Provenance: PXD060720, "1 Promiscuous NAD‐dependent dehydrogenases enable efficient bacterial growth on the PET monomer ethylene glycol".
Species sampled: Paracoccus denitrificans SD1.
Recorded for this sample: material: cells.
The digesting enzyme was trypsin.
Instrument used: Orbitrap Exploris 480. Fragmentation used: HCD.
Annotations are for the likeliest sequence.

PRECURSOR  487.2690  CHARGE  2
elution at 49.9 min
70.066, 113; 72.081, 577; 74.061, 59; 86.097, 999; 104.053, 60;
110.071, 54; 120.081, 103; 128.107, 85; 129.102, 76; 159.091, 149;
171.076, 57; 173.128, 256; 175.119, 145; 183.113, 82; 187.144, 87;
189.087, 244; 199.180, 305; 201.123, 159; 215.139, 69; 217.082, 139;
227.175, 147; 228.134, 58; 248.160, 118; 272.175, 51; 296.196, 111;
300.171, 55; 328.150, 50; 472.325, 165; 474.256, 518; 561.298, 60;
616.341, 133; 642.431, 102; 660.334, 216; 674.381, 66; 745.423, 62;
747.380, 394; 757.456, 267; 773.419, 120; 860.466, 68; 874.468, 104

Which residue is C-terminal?
It is arginine (R).

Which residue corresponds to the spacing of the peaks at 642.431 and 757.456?
Gap of 115.025 observed, consistent with residue mass 115.027 for aspartate (D).

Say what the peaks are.
86.097 -> Imm-L/I, 175.119 -> y1, 189.087 -> a2, 217.082 -> b2, 472.325 -> y4, 642.431 -> y6, 757.456 -> y7

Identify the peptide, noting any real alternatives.
SEDGIALLR
Estimated confidence: highly likely, 85%
Runners-up: anything else (less likely, 15%)
Looks chimeric with: VTLWPETK, charge 2, m/z 487.27; its peaks: 201.123 -> b2, 248.160 -> y2, 474.256 -> y4, 660.334 -> y5, 773.419 -> y6, 874.468 -> y7